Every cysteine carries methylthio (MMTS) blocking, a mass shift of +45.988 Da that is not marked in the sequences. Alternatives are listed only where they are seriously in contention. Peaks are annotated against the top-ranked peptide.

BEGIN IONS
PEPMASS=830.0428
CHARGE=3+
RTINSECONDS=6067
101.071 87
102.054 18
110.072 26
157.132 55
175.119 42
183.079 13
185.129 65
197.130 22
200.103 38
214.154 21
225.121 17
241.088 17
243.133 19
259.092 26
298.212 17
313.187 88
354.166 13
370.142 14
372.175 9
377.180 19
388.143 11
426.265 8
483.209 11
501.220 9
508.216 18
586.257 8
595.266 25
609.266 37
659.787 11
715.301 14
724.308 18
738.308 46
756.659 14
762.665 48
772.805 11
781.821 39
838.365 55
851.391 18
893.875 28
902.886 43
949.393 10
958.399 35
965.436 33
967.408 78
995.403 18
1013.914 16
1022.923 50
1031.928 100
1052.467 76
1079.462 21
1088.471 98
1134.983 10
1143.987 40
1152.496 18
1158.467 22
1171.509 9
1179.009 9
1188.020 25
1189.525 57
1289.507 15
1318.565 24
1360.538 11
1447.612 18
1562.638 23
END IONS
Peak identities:
175.119 → y1 +R
377.180 → y3 +SD
508.216 → y4 +M
609.266 → y5 +T
738.308 → y6 +E
851.391 → y7 +I
965.436 → y8 +N
1052.467 → y9 +S
1189.525 → y10 +H
595.266 → y10++
1318.565 → y11 +E
659.787 → y11++
1447.612 → y12 +E
724.308 → y12++
1562.638 → y13 +D
781.821 → y13++
838.365 → y14++ +L
902.886 → y15++ +E
967.408 → y16++ +E
1031.928 → y17++ +E
1088.471 → y18++ +L
1152.496 → y19++ +Q
1188.020 → y20++ +A
185.129 → b2 +IA
313.187 → b3 +Q
1171.509 → y10-H2O
586.257 → y10-H2O++
715.301 → y12-H2O++
893.875 → y15-H2O++
958.399 → y16-H2O++
1022.923 → y17-H2O++
1079.462 → y18-H2O++
1143.987 → y19-NH3++
1179.009 → y20-H2O++
157.132 → a2
200.103 → int. AQ
225.121 → int. LE-H2O
243.133 → int. LE
259.092 → int. EE
354.166 → int. LEE-H2O
372.175 → int. LEE
501.220 → int. LEEE
101.071 → immonium Q
102.054 → immonium E
110.072 → immonium H
Assignment: IAQLEEELDEEHSNIETMSDR (0.99)
Modifications: none | Elemental formula: C101H162N28O43S | Theoretical neutral mass: 2487.1071 Da | Matched intensity: 84% | Backbone bonds with an ion: 19 of 20 | Organism: Gallus gallus | Measured neutral mass: 2487.107 Da | Order taken from the database: S19-D20

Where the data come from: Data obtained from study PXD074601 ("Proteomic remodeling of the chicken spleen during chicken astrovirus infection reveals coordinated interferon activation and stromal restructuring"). Sample origin: Gallus gallus. Recorded for this sample: strain: specific-pathogen-free White Leghorn; material: spleen; time: 4 days post-infection. Enzyme: trypsin. The instrument used was Q Exactive.